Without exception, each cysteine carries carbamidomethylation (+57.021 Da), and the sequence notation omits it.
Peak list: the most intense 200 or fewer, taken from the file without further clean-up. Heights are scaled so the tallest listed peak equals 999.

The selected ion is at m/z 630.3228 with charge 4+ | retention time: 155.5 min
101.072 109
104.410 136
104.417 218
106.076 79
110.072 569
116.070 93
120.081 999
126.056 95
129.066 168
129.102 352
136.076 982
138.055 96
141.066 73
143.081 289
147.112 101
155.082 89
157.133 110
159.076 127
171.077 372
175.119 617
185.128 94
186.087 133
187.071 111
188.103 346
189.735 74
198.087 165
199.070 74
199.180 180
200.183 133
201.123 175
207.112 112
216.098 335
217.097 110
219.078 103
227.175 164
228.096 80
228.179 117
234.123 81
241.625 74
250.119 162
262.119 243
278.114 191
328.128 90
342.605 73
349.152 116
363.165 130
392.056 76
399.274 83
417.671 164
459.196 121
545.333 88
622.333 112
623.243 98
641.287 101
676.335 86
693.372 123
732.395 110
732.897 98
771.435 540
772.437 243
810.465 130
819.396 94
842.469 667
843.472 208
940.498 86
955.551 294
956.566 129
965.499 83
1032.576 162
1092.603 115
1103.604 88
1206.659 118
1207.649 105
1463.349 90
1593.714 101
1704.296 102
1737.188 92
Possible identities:
1. NTFNYASTGVGSLNHLAPEELKR (prob. 0.90)
Modifications: none
Chemical formula: C110H172N32O36
Calculated monoisotopic mass: 2517.2612 Da
Mass error: +0.4 ppm
Intensity explained: 60%
Bonds covered: 10 of 22
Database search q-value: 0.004
Protein: Tripartite tricarboxylate transporter family receptor (L490_4003, A0ABR4RAA5)
Location: 154-176
Taxon: Bordetella bronchiseptica
Observed mass: 2517.262 Da
Ion assignments: 110.072 (imm(H)), 120.081 (imm(F)), 136.076 (imm(Y)), 141.066 (internal AS-H2O), 157.133 (internal LA-CO), 159.076 (internal AS), 175.119 (y1), 185.128 (internal LA), 188.103 (a2), 198.087 (b2-H2O), 199.070 (b2-NH3), 201.123 (internal SL), 216.098 (b2), 234.123 (internal FN-CO), 250.119 (internal NY-CO), 262.119 (internal FN), 278.114 (internal NY), 349.152 (internal NYA), 363.165 (b3), 399.274 (y3-NH3), 459.196 (b4-H2O), 545.333 (y4), 623.243 (b5-NH3), 732.395 (y13++), 732.897 (y13++ 13C), 771.435 (y6), 772.437 (y6 13C), 842.469 (y7), 843.472 (y7 13C), 955.551 (y8), 1092.603 (y9), 1206.659 (y10)

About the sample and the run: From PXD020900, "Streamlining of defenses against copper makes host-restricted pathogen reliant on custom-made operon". The biological source of the sample is Bordetella bronchiseptica. Proteins were digested with trypsin. Recorded on Q Exactive.